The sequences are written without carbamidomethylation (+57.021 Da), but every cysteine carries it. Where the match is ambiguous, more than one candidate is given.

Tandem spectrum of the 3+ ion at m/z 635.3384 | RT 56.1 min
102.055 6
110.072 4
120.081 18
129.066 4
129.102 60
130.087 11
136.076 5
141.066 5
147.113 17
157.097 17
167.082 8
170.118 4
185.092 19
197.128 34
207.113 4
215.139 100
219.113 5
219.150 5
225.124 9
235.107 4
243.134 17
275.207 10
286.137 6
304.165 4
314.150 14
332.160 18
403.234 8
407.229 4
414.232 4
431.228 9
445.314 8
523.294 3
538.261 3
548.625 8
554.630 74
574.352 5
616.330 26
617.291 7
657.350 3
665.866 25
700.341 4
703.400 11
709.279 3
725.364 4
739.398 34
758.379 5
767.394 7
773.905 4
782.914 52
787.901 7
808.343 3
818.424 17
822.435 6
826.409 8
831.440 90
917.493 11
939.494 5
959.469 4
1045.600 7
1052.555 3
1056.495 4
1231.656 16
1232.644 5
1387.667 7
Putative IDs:
1. ELPSFVGEKVDEEGLKK (very high, 99%)
Molecular formula: C85H138N20O29 | Mass error: -0.3 ppm | Bonds covered: 13 of 16 | Source protein: Protein S100-A2 (S100A2, P29034) | Location: 42-58
Annotated peaks:
215.139 a2
831.440 y15²⁺
554.630 y15³⁺
129.102 y1-H2O
782.914 y14²⁺
739.398 y13²⁺
616.330 y11²⁺
665.866 y12²⁺
185.092 int. PS
332.160 int. PSF
120.081 Imm-F
243.134 b2
147.113 y1
157.097 int. VG
818.424 y7
1231.656 y11
314.150 int. PSF-H2O
917.493 y8
703.400 y6
130.087 y1-NH3
275.207 y2
225.124 b2-H2O
431.228 int. PSFV
167.082 int. PS-H2O
445.314 y4
617.291 int. PSFVGE
822.435 y15-H2O²⁺
286.137 int. VGE
102.055 a1
574.352 y5
235.107 int. SF
414.232 int. VGEK
304.165 int. FVG
773.905 y14-H2O²⁺
207.113 int. SF-CO
523.294 y9²⁺
657.350 y12-NH3²⁺

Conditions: Sample source (organism): Homo sapiens. The sample: strain: U2OS; material: cells. Protease used: trypsin. MS used: Q Exactive.